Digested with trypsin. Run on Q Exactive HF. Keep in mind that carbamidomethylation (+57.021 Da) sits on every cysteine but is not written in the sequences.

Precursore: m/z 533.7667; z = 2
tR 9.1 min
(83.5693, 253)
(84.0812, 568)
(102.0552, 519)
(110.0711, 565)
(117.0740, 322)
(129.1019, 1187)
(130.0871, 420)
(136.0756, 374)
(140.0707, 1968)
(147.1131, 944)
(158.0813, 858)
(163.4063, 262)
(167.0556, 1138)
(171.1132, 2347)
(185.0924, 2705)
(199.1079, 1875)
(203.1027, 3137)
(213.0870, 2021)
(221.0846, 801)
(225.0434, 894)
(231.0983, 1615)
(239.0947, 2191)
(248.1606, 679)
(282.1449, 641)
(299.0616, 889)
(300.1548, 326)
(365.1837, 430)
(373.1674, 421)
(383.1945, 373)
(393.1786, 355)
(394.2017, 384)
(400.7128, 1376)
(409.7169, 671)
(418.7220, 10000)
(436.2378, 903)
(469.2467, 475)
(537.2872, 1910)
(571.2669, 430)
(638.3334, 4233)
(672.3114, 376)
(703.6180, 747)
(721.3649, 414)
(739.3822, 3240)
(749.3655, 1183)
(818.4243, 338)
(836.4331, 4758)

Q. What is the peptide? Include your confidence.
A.
- ETPTTTSTTK	confident, 99%

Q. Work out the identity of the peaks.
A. K-NH3 immonium = 84.0812, a1 = 102.0552, y1-H2O = 129.1019, y1-NH3 = 130.0871, y1 = 147.1131, int TP-CO = 171.1132, int TP = 199.1079, a2 = 203.1027, b2-H2O = 213.0870, b2 = 231.0983, y2 = 248.1606, a3 = 300.1548, y8-H2O^2+ = 409.7169, y8^2+ = 418.7220, y4 = 436.2378, y9^2+ = 469.2467, y5 = 537.2872, y6 = 638.3334, y7-H2O = 721.3649, y7 = 739.3822, y8-H2O = 818.4243, y8 = 836.4331

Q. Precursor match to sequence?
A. The theoretical value, m/z 533.7668, yields a relative error of -0.1 ppm.

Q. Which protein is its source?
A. Mucin-2 (Muc2, Q80Z19), residues 2981 to 2990.